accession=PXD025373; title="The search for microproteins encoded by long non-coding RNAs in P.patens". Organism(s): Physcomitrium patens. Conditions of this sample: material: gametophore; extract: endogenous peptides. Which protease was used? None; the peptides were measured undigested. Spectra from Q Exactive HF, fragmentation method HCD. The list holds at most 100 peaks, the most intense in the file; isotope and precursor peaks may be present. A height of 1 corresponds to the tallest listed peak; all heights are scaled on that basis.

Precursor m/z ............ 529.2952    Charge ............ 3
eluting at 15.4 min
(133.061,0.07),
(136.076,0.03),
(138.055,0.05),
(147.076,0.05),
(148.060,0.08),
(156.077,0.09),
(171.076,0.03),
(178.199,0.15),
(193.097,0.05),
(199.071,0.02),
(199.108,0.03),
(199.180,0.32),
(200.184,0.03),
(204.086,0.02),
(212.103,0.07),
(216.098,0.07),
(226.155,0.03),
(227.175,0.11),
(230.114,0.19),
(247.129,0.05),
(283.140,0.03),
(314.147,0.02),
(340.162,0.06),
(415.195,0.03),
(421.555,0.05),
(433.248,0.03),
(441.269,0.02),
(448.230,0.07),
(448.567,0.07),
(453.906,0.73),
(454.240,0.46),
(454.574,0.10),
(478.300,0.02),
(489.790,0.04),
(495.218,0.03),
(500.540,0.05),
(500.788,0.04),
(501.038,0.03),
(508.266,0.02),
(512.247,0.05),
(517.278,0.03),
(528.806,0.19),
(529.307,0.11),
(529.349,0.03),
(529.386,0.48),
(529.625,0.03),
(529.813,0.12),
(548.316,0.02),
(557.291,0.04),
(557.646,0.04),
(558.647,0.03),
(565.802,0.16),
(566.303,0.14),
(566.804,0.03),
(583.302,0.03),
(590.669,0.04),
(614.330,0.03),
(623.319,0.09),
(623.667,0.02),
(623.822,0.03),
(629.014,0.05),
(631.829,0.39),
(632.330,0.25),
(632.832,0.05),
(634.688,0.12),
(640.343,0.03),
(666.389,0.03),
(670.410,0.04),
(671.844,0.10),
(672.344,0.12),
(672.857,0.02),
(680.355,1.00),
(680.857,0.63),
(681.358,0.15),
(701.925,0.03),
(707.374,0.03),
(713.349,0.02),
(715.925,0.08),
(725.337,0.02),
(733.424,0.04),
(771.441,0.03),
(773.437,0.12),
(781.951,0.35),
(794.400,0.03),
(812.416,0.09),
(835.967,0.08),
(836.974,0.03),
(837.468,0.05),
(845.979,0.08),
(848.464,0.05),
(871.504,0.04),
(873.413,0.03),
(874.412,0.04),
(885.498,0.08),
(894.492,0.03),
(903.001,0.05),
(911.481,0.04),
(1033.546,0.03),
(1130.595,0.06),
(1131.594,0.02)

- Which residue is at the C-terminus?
  Asparagine, i.e. N.

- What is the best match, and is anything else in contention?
  IIPPGENPKKPGQPN [99%]

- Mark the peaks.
  133.06 -> y1, 199.18 -> a2, 200.18 -> a2 13C, 212.10 -> y2-H2O, 227.18 -> b2, 230.11 -> y2, 283.14 -> int PGQ, 340.16 -> y3-H2O, 415.20 -> y4, 421.56 -> y12^3, 433.25 -> y8^2, 453.91 -> y13^3, 454.24 -> y13^3 13C, 454.57 -> y13^3 13C2, 478.30 -> b5, 495.22 -> y5-NH3, 512.25 -> y5, 583.30 -> y11^2, 623.32 -> y6-NH3, 631.83 -> y12^2, 632.33 -> y12^2 13C, 632.83 -> y12^2 13C2, 640.34 -> y6, 671.84 -> y13-NH3^2, 672.34 -> y13-NH3^2 13C, 680.36 -> y13^2, 680.86 -> y13^2 13C, 681.36 -> y13^2 13C2, 848.46 -> y8-NH3